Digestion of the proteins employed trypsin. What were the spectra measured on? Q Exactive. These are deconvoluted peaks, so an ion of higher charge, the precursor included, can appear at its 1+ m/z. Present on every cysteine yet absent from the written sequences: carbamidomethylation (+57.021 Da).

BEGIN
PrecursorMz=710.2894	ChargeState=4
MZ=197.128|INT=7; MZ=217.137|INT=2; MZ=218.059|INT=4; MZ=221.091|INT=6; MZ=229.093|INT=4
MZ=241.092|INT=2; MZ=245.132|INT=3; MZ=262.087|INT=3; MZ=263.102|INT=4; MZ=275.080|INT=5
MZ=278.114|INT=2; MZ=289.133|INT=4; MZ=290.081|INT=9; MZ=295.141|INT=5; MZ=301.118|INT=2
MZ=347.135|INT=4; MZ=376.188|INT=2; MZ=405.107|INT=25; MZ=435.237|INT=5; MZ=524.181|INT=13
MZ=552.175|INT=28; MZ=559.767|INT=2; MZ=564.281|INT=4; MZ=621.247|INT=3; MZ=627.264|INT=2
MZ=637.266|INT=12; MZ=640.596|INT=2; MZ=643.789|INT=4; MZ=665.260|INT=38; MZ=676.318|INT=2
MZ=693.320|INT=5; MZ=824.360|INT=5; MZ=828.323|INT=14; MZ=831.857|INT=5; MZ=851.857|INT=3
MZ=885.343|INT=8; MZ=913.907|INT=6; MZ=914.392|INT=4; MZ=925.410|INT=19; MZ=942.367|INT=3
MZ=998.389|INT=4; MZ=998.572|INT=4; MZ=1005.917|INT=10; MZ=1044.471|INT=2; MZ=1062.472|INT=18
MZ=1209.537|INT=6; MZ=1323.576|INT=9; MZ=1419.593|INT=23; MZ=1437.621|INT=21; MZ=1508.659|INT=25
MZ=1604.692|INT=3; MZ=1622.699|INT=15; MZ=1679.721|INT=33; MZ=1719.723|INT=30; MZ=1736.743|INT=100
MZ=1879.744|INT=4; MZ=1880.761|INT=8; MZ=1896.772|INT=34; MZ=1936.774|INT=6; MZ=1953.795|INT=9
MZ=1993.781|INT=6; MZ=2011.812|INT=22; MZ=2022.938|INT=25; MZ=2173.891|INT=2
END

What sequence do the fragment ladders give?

The precursor has m/z 710.2894 and charge 4+, which gives a neutral mass of 2837.128 Da.

Start at 19.018 (water plus a proton) and follow the y series from the C-terminus:
y 435.237: +416.219 = a stretch of undetermined residues
y 564.281: +129.044 = E
y 693.320: +129.039 = E
y 824.360: +131.040 = M
y 925.410: +101.050 = T
y 1062.472: +137.062 = H
y 1209.537: +147.065 = F
y 1323.576: +114.039 = N
y 1437.621: +114.045 = N
y 1508.659: +71.038 = A
y 1622.699: +114.040 = N
y 1679.721: +57.022 = G
y 1736.743: +57.022 = G
y 1896.772: +160.029 = C(+57.02)
y 1953.795: +57.023 = G
y 2173.891: +220.096 = a gap that may be G + Y (this step gives no order)
Last y ion to MH+: 664.24 = a stretch of undetermined residues

For the b series, read from the N-terminus and start from a proton (1.007):
b2 290.081: +289.074 = a gap that may be C(+57.02) + E (this step gives no order)
b3 405.107: +115.026 = D
b4 552.175: +147.068 = F
b5 665.260: +113.085 = L/I
b6 828.323: +163.063 = Y
b7 885.343: +57.020 = G
b8 942.367: +57.024 = G

That gives <gap 289.074>DFLYGGCGGNANNFHTMEE<gap 416.219>; these steps do not settle the rest. L is written for L/I.

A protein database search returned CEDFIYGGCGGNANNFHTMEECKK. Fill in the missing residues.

Gap 289.074 -> C[+57.0215]E (289.073)
Gap 416.219 -> C[+57.0215]KK (416.221)
Total: 2837.130 Da calculated, 2837.128 Da from the precursor.

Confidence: 99%
Explained peaks: 218.06 is int. GC, 221.09 is int. YG, 229.09 is int. NN, 262.09 is a2, 263.10 is int. DF, 275.08 is int. GGC, 278.11 is int. YGG, 289.13 is int. CK, 290.08 is b2, 376.19 is int. DFI, 405.11 is b3, 435.24 is y3, 524.18 is a4, 552.18 is b4, 564.28 is y4, 637.27 is a5, 665.26 is b5, 693.32 is y5, 824.36 is y6, 828.32 is b6, 831.86 is y14-NH3^2, 885.34 is b7, 925.41 is y7, 942.37 is b8, 1005.92 is y18^2, 1062.47 is y8, 1209.54 is y9, 1323.58 is y10, 1437.62 is y11, 1508.66 is y12, 1604.69 is y13-H2O, 1622.70 is y13, 1679.72 is y14, 1719.72 is y15-NH3, 1736.74 is y15, 1879.74 is y16-NH3, 1880.76 is y16-NH3+i, 1896.77 is y16, 1936.77 is y17-NH3, 1953.80 is y17, 1993.78 is y18-NH3, 2173.89 is y19